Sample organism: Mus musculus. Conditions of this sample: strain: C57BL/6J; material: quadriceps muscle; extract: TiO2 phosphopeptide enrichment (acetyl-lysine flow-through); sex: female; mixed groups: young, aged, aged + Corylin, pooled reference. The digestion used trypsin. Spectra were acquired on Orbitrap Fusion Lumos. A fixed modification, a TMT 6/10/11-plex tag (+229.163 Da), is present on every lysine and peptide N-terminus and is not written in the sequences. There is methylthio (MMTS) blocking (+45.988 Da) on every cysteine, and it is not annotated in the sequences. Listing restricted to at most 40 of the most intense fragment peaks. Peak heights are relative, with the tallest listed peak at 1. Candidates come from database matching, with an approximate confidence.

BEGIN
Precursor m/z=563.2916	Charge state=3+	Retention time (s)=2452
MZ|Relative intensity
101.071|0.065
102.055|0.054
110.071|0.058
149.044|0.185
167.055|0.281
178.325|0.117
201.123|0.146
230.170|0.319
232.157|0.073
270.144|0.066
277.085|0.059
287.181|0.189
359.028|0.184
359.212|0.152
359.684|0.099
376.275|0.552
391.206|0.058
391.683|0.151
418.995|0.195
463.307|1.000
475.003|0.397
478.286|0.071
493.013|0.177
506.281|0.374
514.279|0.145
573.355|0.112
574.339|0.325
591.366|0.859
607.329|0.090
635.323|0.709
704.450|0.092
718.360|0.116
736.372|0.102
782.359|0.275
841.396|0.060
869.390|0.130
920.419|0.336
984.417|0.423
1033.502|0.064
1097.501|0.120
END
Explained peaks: 376.275 -> y1+, 463.307 -> y2+, 232.157 -> y2++, 591.366 -> y3+, 704.450 -> y4+, 359.212 -> b1+, 506.281 -> b2+, 635.323 -> b3+, 782.359 -> b4+, 869.390 -> b5+, 984.417 -> b6+, 1097.501 -> b7+, 573.355 -> y3-H2O+, 574.339 -> y3-NH3+, 287.181 -> y3-H2O++, 718.360 -> b4-CH4SO+, 920.419 -> b6-CH4SO+, 1033.502 -> b7-CH4SO+, 478.286 -> a2+, 607.329 -> a3+, 841.396 -> a5+, 277.085 -> internal EM(+15.99), 101.071 -> immonium Q, 102.055 -> immonium E, 230.170 -> intact tag
Top hit: EFEM(+15.99)SN(+0.98)LQSK
How sure: 0.99
Monoisotopic mass: 1686.8540 Da
Intensity explained: 74%
Bond coverage: 9 of 9
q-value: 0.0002
Observed mass: 1686.853 Da
Order not shown by the fragments: none